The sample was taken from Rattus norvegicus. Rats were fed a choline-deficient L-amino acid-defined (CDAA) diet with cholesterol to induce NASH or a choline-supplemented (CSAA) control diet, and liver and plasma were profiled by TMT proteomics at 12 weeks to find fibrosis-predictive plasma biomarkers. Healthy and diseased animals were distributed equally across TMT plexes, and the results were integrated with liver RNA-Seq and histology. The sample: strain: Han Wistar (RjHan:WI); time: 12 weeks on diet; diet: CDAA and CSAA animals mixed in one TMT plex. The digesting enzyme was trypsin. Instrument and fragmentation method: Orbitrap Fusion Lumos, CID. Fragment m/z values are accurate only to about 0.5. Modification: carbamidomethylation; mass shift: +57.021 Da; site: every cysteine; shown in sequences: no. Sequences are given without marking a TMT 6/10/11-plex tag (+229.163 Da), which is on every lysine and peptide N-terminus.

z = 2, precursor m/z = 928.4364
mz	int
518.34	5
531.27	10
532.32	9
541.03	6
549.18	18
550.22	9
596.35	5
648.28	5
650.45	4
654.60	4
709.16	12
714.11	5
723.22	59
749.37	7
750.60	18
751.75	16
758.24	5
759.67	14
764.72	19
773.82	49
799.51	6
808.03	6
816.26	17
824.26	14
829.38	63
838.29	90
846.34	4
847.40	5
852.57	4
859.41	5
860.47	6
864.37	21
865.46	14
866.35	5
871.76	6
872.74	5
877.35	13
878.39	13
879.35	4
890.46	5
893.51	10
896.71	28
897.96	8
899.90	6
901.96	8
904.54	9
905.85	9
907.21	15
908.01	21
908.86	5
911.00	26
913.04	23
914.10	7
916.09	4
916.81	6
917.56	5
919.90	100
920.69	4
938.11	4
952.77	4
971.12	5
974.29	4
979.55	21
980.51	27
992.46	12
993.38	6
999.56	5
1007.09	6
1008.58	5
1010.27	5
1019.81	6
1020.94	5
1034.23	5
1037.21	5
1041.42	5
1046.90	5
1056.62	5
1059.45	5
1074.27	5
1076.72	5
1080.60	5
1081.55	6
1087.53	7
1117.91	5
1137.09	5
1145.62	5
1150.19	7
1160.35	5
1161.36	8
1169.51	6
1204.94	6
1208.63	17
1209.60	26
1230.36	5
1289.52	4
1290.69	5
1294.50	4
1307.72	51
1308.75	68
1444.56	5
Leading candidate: FWSVDDTQVHTEY
Reliability: almost certain, 99%
Molecular formula: C82[13C]4H119N18[15N]O27 | Monoisotopic mass: 1854.8627 Da | Precursor mass error: -2.4 ppm | Bond coverage: 10 of 12 | Protein match: 4-hydroxyphenylpyruvate dioxygenase (Hpd, P32755) | Neutral mass: 1854.858 Da | Specificity: one end was not made by the enzyme
What each peak is:
| m/z | ion |
|---|---|
| 919.90 | precursor-18(2+) |
| 838.29 | b12(2+) |
| 723.22 | b10(2+) |
| 1307.72 | b9 |
| 773.82 | b11(2+) |
| 979.55 | b6 |
| 864.37 | b5 |
| 549.18 | y4 |
| 1208.63 | b8 |
| 865.46 | b5 M+1 |
| 877.35 | y7 |
| 992.46 | y8 |
| 531.27 | y4-18 |
| 749.37 | b4 |
| 860.47 | y7-17 |
| 993.38 | y8 M+1 |
| 1080.60 | b7 |
| 648.28 | y5 |
| 859.41 | y7-18 |
| 1290.69 | b9-17 |
| 650.45 | b3 |